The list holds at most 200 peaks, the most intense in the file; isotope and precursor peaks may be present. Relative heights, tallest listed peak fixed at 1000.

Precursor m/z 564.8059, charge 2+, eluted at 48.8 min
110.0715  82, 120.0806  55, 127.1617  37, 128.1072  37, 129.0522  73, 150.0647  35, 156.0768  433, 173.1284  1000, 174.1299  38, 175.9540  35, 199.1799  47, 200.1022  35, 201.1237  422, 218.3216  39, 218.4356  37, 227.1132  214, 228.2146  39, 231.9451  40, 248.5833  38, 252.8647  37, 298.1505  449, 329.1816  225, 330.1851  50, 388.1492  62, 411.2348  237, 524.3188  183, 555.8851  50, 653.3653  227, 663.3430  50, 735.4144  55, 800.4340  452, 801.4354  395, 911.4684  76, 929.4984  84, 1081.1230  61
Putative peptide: SLQFELIAAH
Chance of being right: 99%
Modifications: none
Precursor mass error: -0.2 ppm
Bond coverage: 8 of 9
Neutral mass: 1127.597 Da
Order not fixed by the main ion series: S1-L2
What each peak is: a2 173.13, y7 800.43, y3 298.15, y1 156.08, b2 201.12, y7 13C 801.44, y4 411.23, y6 653.37, b3 329.18, y2 227.11, y5 524.32, H immonium 110.07, y8-NH3 911.47, F immonium 120.08, b3 13C 330.19, a2 13C 174.13

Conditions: Taxonomy: Homo sapiens. Fragmented using HCD.